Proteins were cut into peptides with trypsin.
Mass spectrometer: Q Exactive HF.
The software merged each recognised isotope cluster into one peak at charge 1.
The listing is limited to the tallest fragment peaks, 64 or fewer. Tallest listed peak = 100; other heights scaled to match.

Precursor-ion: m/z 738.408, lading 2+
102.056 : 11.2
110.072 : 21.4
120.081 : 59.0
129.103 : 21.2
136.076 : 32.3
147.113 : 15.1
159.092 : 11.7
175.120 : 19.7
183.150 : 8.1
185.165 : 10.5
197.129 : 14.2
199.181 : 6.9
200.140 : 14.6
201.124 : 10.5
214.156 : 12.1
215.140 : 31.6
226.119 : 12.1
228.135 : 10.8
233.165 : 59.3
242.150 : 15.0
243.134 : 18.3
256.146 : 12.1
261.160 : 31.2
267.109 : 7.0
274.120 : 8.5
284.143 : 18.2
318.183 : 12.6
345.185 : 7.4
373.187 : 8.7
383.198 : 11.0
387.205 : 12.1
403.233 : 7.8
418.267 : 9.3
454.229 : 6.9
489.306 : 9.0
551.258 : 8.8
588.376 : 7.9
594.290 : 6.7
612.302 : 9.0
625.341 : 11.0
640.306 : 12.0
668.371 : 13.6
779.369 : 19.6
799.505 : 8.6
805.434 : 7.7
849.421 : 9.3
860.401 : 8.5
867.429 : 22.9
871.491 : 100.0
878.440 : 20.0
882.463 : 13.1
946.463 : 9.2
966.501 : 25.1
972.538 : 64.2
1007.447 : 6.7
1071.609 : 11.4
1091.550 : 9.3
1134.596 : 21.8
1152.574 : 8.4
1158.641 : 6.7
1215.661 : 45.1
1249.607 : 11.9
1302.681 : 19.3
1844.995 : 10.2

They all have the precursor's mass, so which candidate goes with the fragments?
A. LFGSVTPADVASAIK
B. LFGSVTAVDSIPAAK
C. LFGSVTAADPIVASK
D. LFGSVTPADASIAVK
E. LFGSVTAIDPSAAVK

It's A: LFGSVTPADVASAIK. b and y ions that find a matching peak: 11 for A, 8 for B, 8 for C, 9 for D and 8 for E.

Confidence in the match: secure, 99%
Assigned peaks:
147.113 y1 +K
418.267 y4 +SAI
489.306 y5 +A
588.376 y6 +V
871.491 y9 +PAD
972.538 y10 +T
1071.609 y11 +V
1158.641 y12 +S
1215.661 y13 +G
261.160 b2 +LF
318.183 b3 +G
129.103 y1-H2O
387.205 b4-H2O
233.165 a2
201.124 int. VT
454.229 int. PADVA
120.081 imm. F